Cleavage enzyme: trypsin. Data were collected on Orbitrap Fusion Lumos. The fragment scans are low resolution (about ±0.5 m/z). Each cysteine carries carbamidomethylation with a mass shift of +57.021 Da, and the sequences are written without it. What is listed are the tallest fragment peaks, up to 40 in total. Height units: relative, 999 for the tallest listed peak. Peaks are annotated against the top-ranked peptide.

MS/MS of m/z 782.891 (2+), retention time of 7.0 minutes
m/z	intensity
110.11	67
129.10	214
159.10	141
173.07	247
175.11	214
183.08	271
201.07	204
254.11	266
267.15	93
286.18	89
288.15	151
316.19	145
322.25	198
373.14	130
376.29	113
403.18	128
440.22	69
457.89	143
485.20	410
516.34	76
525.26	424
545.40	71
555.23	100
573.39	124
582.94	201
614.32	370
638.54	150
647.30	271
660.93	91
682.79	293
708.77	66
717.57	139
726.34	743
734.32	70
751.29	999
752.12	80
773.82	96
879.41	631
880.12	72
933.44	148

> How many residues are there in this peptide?
Peptide length = 13 residues.

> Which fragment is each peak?
H immonium = 110.11, a2 = 173.07, y1 = 175.11, b2-H2O = 183.08, b2 = 201.07, b3-H2O = 254.11, y2 = 322.25, a4 = 373.14, y6^2 = 440.22, y3 = 485.20, y8^2 = 525.26, b6-H2O = 555.23, y9^2 = 582.94, y4 = 614.32, y10^2 = 647.30, y11^2 = 682.79, y12^2 = 726.34, y5-NH3 = 734.32, y5 = 751.29, y5 iso1 = 752.12, parent-H2O^2 = 773.82, y6 = 879.41, b9-H2O = 933.44

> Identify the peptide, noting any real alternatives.
ISAEDGLKHEYFR, probability 0.99

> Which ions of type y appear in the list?
y1, y2, y3, y4, y5, y6, y8, y9, y10, y11 and y12.